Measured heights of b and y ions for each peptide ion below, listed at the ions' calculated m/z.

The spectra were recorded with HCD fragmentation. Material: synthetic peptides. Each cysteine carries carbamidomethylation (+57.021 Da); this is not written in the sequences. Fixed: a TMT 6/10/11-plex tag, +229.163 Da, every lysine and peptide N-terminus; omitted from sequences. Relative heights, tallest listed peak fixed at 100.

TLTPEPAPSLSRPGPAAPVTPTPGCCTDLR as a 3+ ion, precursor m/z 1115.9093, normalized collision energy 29
1529.762, 33 b28²⁺;
1508.255, 22 y29²⁺;
1473.682, 11 y13;
1451.713, 22 y28²⁺;
1401.189, 78 y27²⁺;
1288.141, 44 y25²⁺;
1184.657, 11 b22²⁺;
1085.607, 22 b20²⁺;
939.535, 11 b7;
771.445, 33 b5;
740.422, 22 b12²⁺;
545.350, 89 b3;
444.302, 44 b2;
331.218, 33 b1;
288.203, 100 y2;
175.119, 11 y1

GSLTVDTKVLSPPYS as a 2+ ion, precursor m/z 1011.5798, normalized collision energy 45
1260.756, 6 b8;
903.498, 19 b7;
802.451, 100 b6;
736.958, 4 b10²⁺;
687.424, 24 b5;
680.416, 22 b9²⁺;
630.882, 61 b8²⁺;
588.355, 67 b4;
487.308, 47 b3;
463.219, 67 y4;
374.224, 62 b2;
366.166, 62 y3;
287.192, 32 b1;
269.113, 27 y2

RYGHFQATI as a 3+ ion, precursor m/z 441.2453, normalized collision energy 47
890.483, 2 b5;
743.415, 21 b4;
606.356, 30 b3;
549.335, 5 b2;
509.775, 13 b6²⁺;
445.745, 30 b5²⁺;
432.245, 31 y4;
386.271, 9 b1;
372.211, 100 b4²⁺;
304.187, 4 y3;
303.682, 16 b3²⁺;
233.150, 8 y2;
193.639, 5 b1²⁺;
132.102, 29 y1

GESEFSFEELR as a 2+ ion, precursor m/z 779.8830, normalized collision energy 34
1384.647, 2 b10;
1272.574, 3 y10;
1271.563, 6 b9;
1143.532, 4 y9;
1142.520, 5 b8;
1013.478, 3 b7;
927.457, 2 y7;
866.409, 4 b6;
780.389, 100 y6;
779.377, 10 b5;
632.309, 4 b4;
503.266, 1 b3;
417.246, 4 y3;
416.234, 3 b2;
288.203, 12 y2;
287.192, 1 b1;
175.119, 7 y1

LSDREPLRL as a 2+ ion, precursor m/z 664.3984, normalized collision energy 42
985.543, 3 y8;
927.510, 2 b6;
830.457, 15 b5;
783.484, 18 y6;
701.414, 15 b4;
627.382, 11 y5;
598.851, 77 b8²⁺;
545.313, 100 b3;
520.801, 18 b7²⁺;
498.340, 76 y4;
493.275, 4 y8²⁺;
464.258, 7 b6²⁺;
430.286, 16 b2;
415.732, 13 b5²⁺;
392.245, 21 y6²⁺;
351.211, 19 b4²⁺;
343.254, 39 b1;
288.203, 11 y2;
132.102, 5 y1

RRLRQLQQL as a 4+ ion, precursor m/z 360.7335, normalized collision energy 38
590.883, 29 b7²⁺;
526.854, 46 b6²⁺;
470.312, 25 b5²⁺;
436.944, 14 b8³⁺;
406.282, 21 b4²⁺;
394.258, 100 b7³⁺;
386.271, 25 b1;
351.572, 93 b6³⁺;
328.232, 32 b3²⁺;
313.877, 97 b5³⁺;
271.690, 8 b2²⁺;
271.191, 50 b4³⁺;
193.639, 6 b1²⁺;
181.462, 7 b2³⁺;
132.102, 61 y1

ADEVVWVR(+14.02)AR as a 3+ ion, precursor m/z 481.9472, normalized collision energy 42
929.493, 2 b6;
899.557, 1 y7;
800.489, 4 y6;
743.414, 16 b5;
701.421, 6 y5;
644.345, 52 b4;
599.843, 2 b8²⁺;
572.317, 5 y9²⁺;
545.277, 100 b3;
514.804, 17 y8²⁺;
450.282, 12 y7²⁺;
416.234, 61 b2;
400.748, 7 y6²⁺;
351.214, 8 y5²⁺;
301.207, 10 b1;
246.156, 18 y2;
208.640, 1 y3²⁺;
175.119, 48 y1

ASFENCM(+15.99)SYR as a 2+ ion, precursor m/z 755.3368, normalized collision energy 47
1172.491, 2 b8;
938.424, 6 b6;
778.393, 30 b5;
664.350, 58 b4;
535.308, 51 b3;
425.214, 27 y3;
388.239, 76 b2;
338.182, 50 y2;
301.207, 68 b1;
175.119, 100 y1